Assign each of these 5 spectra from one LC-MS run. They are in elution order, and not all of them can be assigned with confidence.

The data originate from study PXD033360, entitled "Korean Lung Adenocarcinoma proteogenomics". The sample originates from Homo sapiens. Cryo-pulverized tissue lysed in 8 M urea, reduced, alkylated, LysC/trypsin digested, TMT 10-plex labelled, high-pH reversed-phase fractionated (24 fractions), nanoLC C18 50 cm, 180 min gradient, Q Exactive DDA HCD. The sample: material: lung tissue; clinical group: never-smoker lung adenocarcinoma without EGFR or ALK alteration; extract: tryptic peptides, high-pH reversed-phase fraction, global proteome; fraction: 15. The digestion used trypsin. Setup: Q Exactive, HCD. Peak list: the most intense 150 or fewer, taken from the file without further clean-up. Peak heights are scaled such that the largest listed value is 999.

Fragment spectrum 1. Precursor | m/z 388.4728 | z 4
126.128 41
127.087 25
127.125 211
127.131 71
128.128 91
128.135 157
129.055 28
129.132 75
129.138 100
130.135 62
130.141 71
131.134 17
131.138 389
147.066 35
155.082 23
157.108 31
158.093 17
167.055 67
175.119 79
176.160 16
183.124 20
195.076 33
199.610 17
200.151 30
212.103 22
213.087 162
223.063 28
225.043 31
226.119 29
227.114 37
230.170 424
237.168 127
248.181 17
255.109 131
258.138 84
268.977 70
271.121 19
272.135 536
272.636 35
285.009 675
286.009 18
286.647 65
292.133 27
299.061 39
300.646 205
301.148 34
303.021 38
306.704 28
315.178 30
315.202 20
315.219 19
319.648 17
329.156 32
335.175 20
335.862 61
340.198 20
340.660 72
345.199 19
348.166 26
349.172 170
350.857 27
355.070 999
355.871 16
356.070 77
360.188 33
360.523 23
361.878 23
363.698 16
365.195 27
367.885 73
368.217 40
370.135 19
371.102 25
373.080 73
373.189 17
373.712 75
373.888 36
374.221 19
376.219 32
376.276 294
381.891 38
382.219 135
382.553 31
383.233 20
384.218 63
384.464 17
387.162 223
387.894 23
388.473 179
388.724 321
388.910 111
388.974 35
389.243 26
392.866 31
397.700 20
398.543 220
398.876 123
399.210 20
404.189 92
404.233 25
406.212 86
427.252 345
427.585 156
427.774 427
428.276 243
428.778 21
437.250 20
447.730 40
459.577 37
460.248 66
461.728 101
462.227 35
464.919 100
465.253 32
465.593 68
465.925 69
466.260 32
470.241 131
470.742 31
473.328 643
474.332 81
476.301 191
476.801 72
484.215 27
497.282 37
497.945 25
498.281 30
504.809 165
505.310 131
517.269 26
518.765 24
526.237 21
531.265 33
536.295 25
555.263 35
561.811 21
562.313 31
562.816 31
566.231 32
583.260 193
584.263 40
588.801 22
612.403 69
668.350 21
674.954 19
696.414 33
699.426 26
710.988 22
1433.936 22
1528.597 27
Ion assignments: 376.28 y1 +K[TMT6plex]; 473.33 y2 +P; 237.17 y2(2+); 315.22 y3(2+) +R; 427.77 y5(2+) +PQ; 476.30 y6(2+) +P; 504.81 y7(2+) +G; 427.25 y9(3+) +DR; 465.59 y10(3+) +D; 272.14 b2 +RD; 300.65 b5(2+) +DRG; 349.17 b6(2+) +P; 397.70 b7(2+) +P; 461.73 b8(2+) +Q; 360.19 b9(3+) +R; 612.40 y3-17; 306.70 y3-17(2+); 255.11 b2-17; 370.14 b3-17; 526.24 b4-17; 583.26 b5-17; 292.13 b5-17(2+); 340.66 b6-17(2+); 531.27 b9-17(2+); 384.22 p-17(4+); 388.47 p(4+); 127.09 internal GP-28; 155.08 internal GP; 226.12 internal PQ; 329.16 internal DRG; 382.22 internal PQR; 387.16 internal DDR; 230.17 intact tag; 126.13 tag reporter; 127.13 tag reporter; 127.13 tag reporter; 128.13 tag reporter; 128.14 tag reporter; 129.13 tag reporter; 129.14 tag reporter; 130.14 tag reporter; 130.14 tag reporter; 131.13 tag reporter; 131.14 tag reporter; 301.15 b5(2+) isotope; 360.52 b9(3+) isotope; 388.72 p(4+) isotope; 388.97 p(4+) 2nd isotope; 427.59 y9(3+) isotope; 428.28 y5(2+) isotope; 428.78 y5(2+) 2nd isotope; 462.23 b8(2+) isotope; 465.93 y10(3+) isotope; 466.26 y10(3+) 2nd isotope; 474.33 y2 isotope; 476.80 y6(2+) isotope; 505.31 y7(2+) isotope; 584.26 b5-17 isotope
Top hit: RDDRGPPQRPK[TMT6plex]
ID confidence: 0.99
Theoretical neutral mass: 1549.8640 Da; Neutral mass: 1549.862 Da

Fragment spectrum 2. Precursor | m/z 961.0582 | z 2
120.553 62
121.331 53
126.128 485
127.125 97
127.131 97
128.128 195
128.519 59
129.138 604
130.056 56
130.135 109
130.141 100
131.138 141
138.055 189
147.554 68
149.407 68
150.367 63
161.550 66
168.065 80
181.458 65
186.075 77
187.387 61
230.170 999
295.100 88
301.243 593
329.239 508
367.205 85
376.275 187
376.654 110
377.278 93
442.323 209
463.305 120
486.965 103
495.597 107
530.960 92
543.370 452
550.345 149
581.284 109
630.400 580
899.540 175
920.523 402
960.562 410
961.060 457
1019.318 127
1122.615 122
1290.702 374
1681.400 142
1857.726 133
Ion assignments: 376.28 y1 +K[TMT6plex]; 463.31 y2 +S; 550.35 y3 +S; 920.52 y7; 1122.62 y9 +TT; 1290.70 y11 +PA; 329.24 b1 +[TMT6plex]-V; 442.32 b2 +L; 543.37 b3 +T; 630.40 b4 +S; 899.54 b7 +PAT; 301.24 a1; 230.17 intact tag; 126.13 tag reporter; 127.13 tag reporter; 127.13 tag reporter; 128.13 tag reporter; 129.14 tag reporter; 130.14 tag reporter; 130.14 tag reporter; 131.14 tag reporter; 377.28 y1 isotope
Top hit: [TMT6plex]-VLTSPATTPTATSSK[TMT6plex] with an M+1 precursor
ID confidence: 0.99
Theoretical neutral mass: 1919.0981 Da; Neutral mass: 1920.102 Da (M+1 peak)

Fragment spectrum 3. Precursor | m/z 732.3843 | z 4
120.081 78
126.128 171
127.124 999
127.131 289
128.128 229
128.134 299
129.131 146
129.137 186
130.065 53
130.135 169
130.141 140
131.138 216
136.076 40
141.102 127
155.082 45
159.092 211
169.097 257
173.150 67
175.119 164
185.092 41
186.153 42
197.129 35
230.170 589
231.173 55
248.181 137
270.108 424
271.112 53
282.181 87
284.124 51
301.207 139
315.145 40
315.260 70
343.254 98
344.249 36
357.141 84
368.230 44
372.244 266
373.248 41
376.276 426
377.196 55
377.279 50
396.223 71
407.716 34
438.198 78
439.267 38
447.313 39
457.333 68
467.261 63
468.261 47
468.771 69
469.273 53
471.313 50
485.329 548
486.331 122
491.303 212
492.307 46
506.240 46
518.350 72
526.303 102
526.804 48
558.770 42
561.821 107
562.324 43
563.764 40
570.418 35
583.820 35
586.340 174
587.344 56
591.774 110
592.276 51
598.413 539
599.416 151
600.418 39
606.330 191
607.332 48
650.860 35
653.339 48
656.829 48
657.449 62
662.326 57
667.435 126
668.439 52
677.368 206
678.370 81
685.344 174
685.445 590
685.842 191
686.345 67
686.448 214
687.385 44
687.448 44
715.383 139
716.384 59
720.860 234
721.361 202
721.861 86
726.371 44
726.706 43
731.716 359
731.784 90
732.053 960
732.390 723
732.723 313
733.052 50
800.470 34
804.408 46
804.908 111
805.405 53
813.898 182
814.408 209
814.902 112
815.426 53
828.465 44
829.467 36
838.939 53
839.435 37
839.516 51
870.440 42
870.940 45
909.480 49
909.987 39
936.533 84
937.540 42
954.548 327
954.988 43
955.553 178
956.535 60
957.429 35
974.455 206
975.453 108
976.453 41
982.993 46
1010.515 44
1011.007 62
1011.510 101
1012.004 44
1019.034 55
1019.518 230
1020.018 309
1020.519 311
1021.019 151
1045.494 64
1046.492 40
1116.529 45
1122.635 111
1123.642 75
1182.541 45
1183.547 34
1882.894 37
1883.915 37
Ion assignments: 376.28 y1 +K[TMT6plex]; 491.30 y2 +D; 606.33 y3 +D; 677.37 y4 +A; 407.72 y5(2+) +H; 974.46 y6 +C[Carbamidomethyl]; 1045.49 y7 +A; 1116.53 y8 +A; 558.77 y8(2+); 301.21 b1 +[TMT6plex]-A; 372.24 b2 +A; 485.33 b3 +L; 598.41 b4 +L; 685.45 b5 +S; 839.52 b7 +PG; 954.55 b8 +D; 1122.64 b10 +PA; 957.43 y6-17; 667.44 b5-18; 936.53 b8-18; 344.25 a2; 457.33 a3; 570.42 a4; 657.45 a5; 141.10 internal PA-28; 155.08 internal PG; 169.10 internal PA; 185.09 internal SP; 270.11 internal PGD; 282.18 internal PAI; 284.12 internal DPA; 315.15 internal WAG; 357.14 internal SPGD; 438.20 internal PGDPA; 468.26 internal PAIW; 159.09 immonium W; 230.17 intact tag; 126.13 tag reporter; 127.12 tag reporter; 127.13 tag reporter; 128.13 tag reporter; 128.13 tag reporter; 129.13 tag reporter; 129.14 tag reporter; 130.14 tag reporter; 130.14 tag reporter; 131.14 tag reporter; 231.17 intact tag isotope; 271.11 internal PGD isotope; 373.25 b2 isotope; 377.28 y1 isotope; 486.33 b3 isotope; 492.31 y2 isotope; 599.42 b4 isotope; 600.42 b4 2nd isotope; 607.33 y3 isotope; 668.44 b5-18 isotope; 678.37 y4 isotope; 686.45 b5 isotope; 687.45 b5 2nd isotope; 937.54 b8-18 isotope; 955.55 b8 isotope; 975.45 y6 isotope; 976.45 y6 2nd isotope; 1046.49 y7 isotope; 1123.64 b10 isotope
Top hit: [TMT6plex]-AALLSPGDPAIWAGLM[Oxidation]AAC[Carbamidomethyl]HADDK[TMT6plex] with an M+1 precursor
ID confidence: 0.90
Other candidates: [TMT6plex]-AALLSPGDPAIW[Oxidation]AGLMAAC[Carbamidomethyl]HADDK[TMT6plex] with an M+1 precursor (0.05)
The fragments leave the site open.
Theoretical neutral mass: 2924.4930 Da; Neutral mass: 2925.508 Da (M+1 peak)

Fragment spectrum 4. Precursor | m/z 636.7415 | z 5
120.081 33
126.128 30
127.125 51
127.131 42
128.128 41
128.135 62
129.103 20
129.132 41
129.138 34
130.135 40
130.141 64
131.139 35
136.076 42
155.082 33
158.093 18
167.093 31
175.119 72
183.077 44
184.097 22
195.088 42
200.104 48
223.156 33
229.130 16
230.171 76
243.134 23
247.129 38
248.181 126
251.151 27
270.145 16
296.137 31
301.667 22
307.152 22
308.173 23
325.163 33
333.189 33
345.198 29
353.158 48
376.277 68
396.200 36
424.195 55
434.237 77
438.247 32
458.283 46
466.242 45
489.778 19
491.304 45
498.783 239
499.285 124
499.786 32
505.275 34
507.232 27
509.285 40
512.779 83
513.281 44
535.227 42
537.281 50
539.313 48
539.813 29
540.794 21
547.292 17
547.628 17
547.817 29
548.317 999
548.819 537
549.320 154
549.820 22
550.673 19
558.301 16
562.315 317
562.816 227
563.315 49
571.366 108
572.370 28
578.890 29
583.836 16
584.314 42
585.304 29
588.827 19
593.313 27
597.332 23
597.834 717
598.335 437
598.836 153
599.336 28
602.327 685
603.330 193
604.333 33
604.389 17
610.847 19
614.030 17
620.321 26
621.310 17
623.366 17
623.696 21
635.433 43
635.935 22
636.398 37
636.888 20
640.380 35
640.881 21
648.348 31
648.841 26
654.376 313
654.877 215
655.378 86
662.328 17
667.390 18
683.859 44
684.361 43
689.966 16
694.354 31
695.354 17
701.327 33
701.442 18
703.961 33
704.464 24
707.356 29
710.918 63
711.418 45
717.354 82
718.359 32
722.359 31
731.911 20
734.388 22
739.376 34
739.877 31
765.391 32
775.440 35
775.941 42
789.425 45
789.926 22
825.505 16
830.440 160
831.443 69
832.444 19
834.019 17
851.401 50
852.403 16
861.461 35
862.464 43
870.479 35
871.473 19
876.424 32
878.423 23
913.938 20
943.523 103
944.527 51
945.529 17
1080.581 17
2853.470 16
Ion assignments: 175.12 y1 +R; 333.19 y3 +SA; 434.24 y4 +T; 505.28 y5 +A; 602.33 y6 +P; 301.67 y6(2+); 717.35 y7 +D; 830.44 y8 +I; 943.52 y9 +I; 1080.58 y10 +H; 540.79 y10(2+); 683.86 y14(2+); 345.20 b1 +[TMT6plex]-D; 458.28 b2 +L; 571.37 b3 +L; 870.48 b6 +PSD; 158.09 y1-17; 229.13 y2-17; 584.31 y6-18; 585.30 y6-17; 739.38 y15-17(2+); 270.15 internal PAT; 296.14 internal TGH; 308.17 internal GHI; 353.16 internal GTGH; 230.17 intact tag; 126.13 tag reporter; 127.13 tag reporter; 127.13 tag reporter; 128.13 tag reporter; 128.14 tag reporter; 129.13 tag reporter; 129.14 tag reporter; 130.14 tag reporter; 130.14 tag reporter; 131.14 tag reporter; 572.37 b3 isotope; 603.33 y6 isotope; 604.33 y6 2nd isotope; 684.36 y14(2+) isotope; 718.36 y7 isotope; 739.88 y15-17(2+) isotope; 831.44 y8 isotope; 832.44 y8 2nd isotope; 944.53 y9 isotope; 945.53 y9 2nd isotope
Top hit: [TMT6plex]-DLLPSDM[Oxidation]AVALLEAQAGTGHIIDPATSAR with an M+1 precursor
ID confidence: 0.98
Theoretical neutral mass: 3177.6543 Da; Neutral mass: 3178.671 Da (M+1 peak)

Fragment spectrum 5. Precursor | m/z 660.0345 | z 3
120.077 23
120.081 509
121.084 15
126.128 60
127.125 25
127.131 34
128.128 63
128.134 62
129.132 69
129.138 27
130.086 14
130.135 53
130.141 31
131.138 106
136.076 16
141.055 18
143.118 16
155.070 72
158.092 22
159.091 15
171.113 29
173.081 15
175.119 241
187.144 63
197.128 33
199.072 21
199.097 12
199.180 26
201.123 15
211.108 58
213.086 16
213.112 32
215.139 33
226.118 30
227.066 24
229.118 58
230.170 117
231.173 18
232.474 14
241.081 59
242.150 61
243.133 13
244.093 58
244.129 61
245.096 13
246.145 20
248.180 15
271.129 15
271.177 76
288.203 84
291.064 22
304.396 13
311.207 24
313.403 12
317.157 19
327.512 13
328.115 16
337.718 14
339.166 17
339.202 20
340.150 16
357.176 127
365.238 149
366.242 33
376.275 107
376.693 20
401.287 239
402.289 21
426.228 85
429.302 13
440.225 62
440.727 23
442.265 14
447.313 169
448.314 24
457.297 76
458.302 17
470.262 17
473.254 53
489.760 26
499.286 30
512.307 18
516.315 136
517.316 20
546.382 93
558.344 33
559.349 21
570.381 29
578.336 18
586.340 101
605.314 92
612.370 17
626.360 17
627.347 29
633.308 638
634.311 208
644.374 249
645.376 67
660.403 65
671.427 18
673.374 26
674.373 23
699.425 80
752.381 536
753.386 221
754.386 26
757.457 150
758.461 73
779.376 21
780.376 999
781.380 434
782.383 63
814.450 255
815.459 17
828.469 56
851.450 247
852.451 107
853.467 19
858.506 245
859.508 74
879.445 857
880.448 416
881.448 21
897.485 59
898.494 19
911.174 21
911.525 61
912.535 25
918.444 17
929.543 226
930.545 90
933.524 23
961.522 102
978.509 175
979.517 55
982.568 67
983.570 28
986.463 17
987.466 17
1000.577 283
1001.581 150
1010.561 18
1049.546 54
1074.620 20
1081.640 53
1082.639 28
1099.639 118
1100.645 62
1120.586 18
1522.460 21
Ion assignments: 175.12 y1 +R; 288.20 y2 +I; 401.29 y3 +I; 516.32 y4 +D; 644.37 y5 +Q; 757.46 y6 +L; 858.51 y7 +T; 929.54 y8 +A; 1000.58 y9 +A; 1099.64 y10 +V; 633.31 b3 +[TMT6plex]-Q[Ammonia-loss]EY; 780.38 b4 +F; 879.45 b5 +V; 978.51 b6 +V; 1049.55 b7 +A; 1120.59 b8 +A; 158.09 y1-17; 271.18 y2-17; 499.29 y4-17; 626.36 y5-18; 627.35 y5-17; 911.53 y8-18; 982.57 y9-18; 1081.64 y10-18; 605.31 a3; 752.38 a4; 851.45 a5; 143.12 internal VA-28; 171.11 internal VA; 187.14 internal TL-28; 197.13 internal TL-18; 201.12 internal DI-28; 215.14 internal TL; 226.12 internal AAT-18; 229.12 internal DI; 242.15 internal LQ; 244.09 internal QD; 244.13 internal AAT; 357.18 internal LQD; 470.26 internal LQDI; 120.08 immonium F; 136.08 immonium Y; 230.17 intact tag; 126.13 tag reporter; 127.13 tag reporter; 127.13 tag reporter; 128.13 tag reporter; 128.13 tag reporter; 129.13 tag reporter; 129.14 tag reporter; 130.14 tag reporter; 130.14 tag reporter; 131.14 tag reporter; 121.08 immonium F isotope; 231.17 intact tag isotope; 245.10 internal QD isotope; 402.29 y3 isotope; 517.32 y4 isotope; 634.31 b3 isotope; 645.38 y5 isotope; 753.39 a4 isotope; 754.39 a4 2nd isotope; 758.46 y6 isotope; 781.38 b4 isotope; 782.38 b4 2nd isotope; 852.45 a5 isotope; 859.51 y7 isotope; 880.45 b5 isotope; 881.45 b5 2nd isotope; 912.54 y8-18 isotope; 930.55 y8 isotope; 979.52 b6 isotope; 983.57 y9-18 isotope; 1001.58 y9 isotope; 1082.64 y10-18 isotope; 1100.65 y10 isotope
Top hit: [TMT6plex]-Q[Ammonia-loss]EYFVVAATLQDIIR
ID confidence: 0.70
Other candidates: none of these (0.30)
Neutral mass: 1977.082 Da